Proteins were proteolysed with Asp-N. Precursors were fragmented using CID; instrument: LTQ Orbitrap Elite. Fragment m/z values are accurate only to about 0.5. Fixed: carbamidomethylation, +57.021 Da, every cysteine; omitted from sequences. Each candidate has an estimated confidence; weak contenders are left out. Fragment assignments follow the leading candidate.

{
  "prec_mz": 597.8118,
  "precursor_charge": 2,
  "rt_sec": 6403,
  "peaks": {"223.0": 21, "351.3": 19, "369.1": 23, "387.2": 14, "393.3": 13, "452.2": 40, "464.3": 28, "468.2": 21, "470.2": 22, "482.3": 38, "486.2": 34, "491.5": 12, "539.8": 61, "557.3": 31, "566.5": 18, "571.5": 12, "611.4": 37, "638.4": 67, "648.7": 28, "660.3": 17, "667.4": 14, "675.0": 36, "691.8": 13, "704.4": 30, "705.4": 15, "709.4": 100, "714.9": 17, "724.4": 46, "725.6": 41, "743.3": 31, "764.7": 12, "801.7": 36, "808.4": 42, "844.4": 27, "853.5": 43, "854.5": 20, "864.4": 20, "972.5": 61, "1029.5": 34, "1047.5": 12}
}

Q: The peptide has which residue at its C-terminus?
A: Residue: phenylalanine (F).

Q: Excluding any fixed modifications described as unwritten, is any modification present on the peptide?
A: No, nothing to report.

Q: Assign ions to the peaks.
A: y(2) +GF at 223.0 | y(3) +K at 351.3 | y(4) +T at 452.2 | y(5) +W at 638.4 | y(6) +A at 709.4 | y(7) +V at 808.4 | b(4) at 387.2 | b(5) +V at 486.2 | b(6) +A at 557.3 | b(7) +W at 743.3 | b(8) +T at 844.4 | b(9) +K at 972.5 | b(10) +G at 1029.5 | b(4)-H2O at 369.1 | b(5)-H2O at 468.2

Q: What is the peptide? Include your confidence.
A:
  DASLVAWTKGF (secure)

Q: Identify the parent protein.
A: Hexokinase-1 (hxk1, Q09756), residues 170 to 180.

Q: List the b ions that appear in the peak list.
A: b4, b5, b6, b7, b8, b9 and b10.

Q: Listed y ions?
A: y2, y3, y4, y5, y6 and y7.